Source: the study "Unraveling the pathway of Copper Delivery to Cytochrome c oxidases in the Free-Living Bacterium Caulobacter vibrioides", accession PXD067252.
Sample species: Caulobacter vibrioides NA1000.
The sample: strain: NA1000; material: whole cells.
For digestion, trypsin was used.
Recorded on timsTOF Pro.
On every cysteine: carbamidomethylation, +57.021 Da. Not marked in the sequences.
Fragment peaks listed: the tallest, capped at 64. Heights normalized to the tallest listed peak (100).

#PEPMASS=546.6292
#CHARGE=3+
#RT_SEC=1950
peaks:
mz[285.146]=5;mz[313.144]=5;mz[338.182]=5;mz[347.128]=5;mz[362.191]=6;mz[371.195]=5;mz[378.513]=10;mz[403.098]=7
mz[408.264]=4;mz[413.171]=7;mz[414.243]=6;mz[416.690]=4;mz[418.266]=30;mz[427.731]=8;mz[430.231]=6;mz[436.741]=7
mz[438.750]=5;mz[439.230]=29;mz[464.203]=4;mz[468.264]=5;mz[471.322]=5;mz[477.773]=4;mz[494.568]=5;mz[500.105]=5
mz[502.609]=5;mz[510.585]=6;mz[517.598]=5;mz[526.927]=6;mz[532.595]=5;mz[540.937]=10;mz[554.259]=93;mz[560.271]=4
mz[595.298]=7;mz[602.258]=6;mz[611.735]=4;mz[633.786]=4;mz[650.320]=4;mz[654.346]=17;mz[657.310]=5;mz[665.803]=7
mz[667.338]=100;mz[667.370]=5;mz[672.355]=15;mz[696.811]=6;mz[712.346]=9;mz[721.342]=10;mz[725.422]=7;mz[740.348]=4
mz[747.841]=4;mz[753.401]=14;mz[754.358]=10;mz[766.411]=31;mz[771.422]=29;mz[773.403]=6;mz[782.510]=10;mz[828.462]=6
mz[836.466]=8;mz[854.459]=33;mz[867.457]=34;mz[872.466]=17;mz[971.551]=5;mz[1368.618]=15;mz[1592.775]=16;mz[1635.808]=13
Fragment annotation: 427.731 (b8-H2O²⁺) | 436.741 (b8²⁺) | 439.230 (y3) | 554.259 (y4) | 650.320 (y5-NH3) | 654.346 (b6-H2O) | 667.338 (y5) | 672.355 (b6) | 753.401 (b7-H2O) | 766.411 (y6) | 771.422 (b7) | 854.459 (b8-H2O) | 867.457 (y7) | 872.466 (b8) | 971.551 (b9)
Best hit: IKDVESVTVIDYTR, 90%
Modified residues: none
Chemical formula: C72H120N18O25
Calculated mass: 1636.8672 Da
From protein: Two-component response regulator (CCNA_02783, A0A0H3CD37)
Taxon: Caulobacter vibrioides
Measured neutral mass: 1636.866 Da
Order not fixed by the main ion series: I1-S6, Y12-R14